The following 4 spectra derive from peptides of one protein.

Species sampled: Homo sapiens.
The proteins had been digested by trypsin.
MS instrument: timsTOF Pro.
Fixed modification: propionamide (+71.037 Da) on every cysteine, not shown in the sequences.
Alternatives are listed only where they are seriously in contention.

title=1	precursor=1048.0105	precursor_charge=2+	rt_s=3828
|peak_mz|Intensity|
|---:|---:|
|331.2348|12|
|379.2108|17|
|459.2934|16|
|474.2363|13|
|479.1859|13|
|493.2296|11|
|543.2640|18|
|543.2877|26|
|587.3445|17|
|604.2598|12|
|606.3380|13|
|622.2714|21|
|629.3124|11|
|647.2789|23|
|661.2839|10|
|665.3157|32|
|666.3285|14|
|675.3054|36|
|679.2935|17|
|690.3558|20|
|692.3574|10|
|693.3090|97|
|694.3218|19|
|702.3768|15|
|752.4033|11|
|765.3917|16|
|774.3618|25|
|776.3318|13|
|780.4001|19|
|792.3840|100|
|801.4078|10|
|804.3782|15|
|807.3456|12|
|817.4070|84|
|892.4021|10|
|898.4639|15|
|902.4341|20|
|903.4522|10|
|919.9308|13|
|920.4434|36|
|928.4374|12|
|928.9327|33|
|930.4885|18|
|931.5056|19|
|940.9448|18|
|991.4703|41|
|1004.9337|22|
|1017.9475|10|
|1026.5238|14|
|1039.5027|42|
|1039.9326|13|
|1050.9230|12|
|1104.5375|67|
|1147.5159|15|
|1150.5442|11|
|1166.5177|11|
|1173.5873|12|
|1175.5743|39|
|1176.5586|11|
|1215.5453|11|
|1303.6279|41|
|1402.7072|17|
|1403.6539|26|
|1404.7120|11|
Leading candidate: LTYDEAVQACLN(+0.98)DGAQIAK, secure, 99%
Peak labels: 331.2348 y3, 459.2934 y4, 493.2296 b4, 587.3445 y6, 604.2598 b5-H2O, 622.2714 b5, 665.3157 a6, 675.3054 b6-H2O, 693.3090 b6, 702.3768 y7, 774.3618 b7-H2O, 792.3840 b7, 817.4070 y8, 902.4341 b8-H2O, 920.4434 b8, 930.4885 y9, 940.9448 y17^2, 991.4703 b9, 1039.5027 precursor-NH3^2, 1104.5375 y10, 1147.5159 b10-H2O, 1175.5743 y11, 1303.6279 y12, 1402.7072 y13

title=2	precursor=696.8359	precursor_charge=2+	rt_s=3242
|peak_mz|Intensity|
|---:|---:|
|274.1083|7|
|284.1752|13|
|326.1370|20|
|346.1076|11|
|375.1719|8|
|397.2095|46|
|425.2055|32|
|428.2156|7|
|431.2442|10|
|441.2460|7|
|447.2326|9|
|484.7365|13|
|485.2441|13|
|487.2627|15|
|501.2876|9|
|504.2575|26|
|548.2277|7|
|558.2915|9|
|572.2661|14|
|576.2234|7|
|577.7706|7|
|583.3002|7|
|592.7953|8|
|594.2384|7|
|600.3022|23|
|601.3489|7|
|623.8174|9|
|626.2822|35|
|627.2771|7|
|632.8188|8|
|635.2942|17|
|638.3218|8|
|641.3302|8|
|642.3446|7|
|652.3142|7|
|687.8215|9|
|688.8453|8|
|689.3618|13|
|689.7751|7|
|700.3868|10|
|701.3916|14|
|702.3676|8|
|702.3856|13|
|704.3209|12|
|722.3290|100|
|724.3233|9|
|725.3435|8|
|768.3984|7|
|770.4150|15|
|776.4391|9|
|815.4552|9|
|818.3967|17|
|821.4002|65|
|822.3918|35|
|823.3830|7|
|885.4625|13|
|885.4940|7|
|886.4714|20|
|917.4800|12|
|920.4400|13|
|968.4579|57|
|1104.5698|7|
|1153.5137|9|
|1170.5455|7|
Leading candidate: (-18.01)-EVDVFVSMGYHK, probable, 90%
Peak labels: 284.1752 y2, 326.1370 b3, 375.1719 int. VSMG, 397.2095 a4, 425.2055 b4, 447.2326 y3, 484.7365 y8^2, 504.2575 y4, 572.2661 b5, 635.2942 y5, 641.3302 y11^2, 687.8215 precursor-H2O^2, 704.3209 y6-H2O, 722.3290 y6, 821.4002 y7, 968.4579 y8

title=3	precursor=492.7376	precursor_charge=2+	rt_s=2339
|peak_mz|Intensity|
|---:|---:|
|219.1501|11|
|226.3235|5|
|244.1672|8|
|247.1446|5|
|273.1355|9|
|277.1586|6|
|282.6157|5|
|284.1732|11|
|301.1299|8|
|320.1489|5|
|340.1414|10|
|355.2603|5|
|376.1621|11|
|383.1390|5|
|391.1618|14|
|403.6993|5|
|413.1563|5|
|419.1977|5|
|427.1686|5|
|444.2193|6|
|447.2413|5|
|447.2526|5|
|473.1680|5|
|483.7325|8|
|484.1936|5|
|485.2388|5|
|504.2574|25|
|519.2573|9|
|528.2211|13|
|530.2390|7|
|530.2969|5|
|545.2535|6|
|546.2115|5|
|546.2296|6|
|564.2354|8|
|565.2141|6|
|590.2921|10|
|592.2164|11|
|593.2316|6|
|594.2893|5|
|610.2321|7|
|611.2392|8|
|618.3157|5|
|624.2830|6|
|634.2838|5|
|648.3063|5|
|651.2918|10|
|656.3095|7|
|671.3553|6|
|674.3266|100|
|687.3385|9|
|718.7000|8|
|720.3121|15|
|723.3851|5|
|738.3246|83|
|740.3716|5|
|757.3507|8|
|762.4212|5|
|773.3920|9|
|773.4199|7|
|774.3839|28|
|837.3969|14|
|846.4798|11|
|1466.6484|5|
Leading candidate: FVSM(+15.99)GYHK, secure, 99%
Peak labels: 219.1501 a2, 247.1446 b2, 284.1732 y2, 419.1977 y7^2, 447.2413 y3, 483.7325 precursor-H2O^2, 504.2574 y4, 651.2918 y5, 674.3266 y6-CH4SO, 720.3121 y6-H2O, 738.3246 y6, 773.3920 y7-CH4SO, 837.3969 y7

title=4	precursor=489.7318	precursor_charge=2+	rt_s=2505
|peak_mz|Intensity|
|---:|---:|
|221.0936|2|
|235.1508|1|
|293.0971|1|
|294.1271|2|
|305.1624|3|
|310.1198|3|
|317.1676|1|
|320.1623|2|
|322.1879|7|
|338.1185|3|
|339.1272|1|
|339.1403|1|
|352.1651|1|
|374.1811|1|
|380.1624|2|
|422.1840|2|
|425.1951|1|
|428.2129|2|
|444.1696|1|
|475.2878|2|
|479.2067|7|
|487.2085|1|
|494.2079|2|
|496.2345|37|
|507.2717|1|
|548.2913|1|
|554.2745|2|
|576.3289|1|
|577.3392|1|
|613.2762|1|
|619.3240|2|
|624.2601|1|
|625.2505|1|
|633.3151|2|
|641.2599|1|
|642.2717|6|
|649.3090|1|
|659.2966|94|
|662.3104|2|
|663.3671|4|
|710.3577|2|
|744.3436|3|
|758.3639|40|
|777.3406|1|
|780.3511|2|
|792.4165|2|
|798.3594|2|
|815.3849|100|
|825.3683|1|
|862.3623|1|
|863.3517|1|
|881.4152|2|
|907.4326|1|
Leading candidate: YGVYCFR, secure, 99%
Peak labels: 221.0936 b2, 305.1624 y2-NH3, 310.1198 int. YC-CO, 320.1623 b3, 322.1879 y2, 338.1185 int. YC, 479.2067 y3-NH3, 494.2079 int. GVYC, 496.2345 y3, 642.2717 y4-NH3, 659.2966 y4, 758.3639 y5, 798.3594 y6-NH3, 815.3849 y6

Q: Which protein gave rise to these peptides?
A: Hyaluronan and proteoglycan link protein 1 (HAPLN1, P10915).

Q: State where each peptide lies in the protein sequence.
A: EVDVFVSMGYHK (91-102), FVSMGYHK (95-102), LTYDEAVQACLNDGAQIAK (270-288), YGVYCFR (345-351).

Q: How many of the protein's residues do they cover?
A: Of 354 residues, they cover 38 (11%).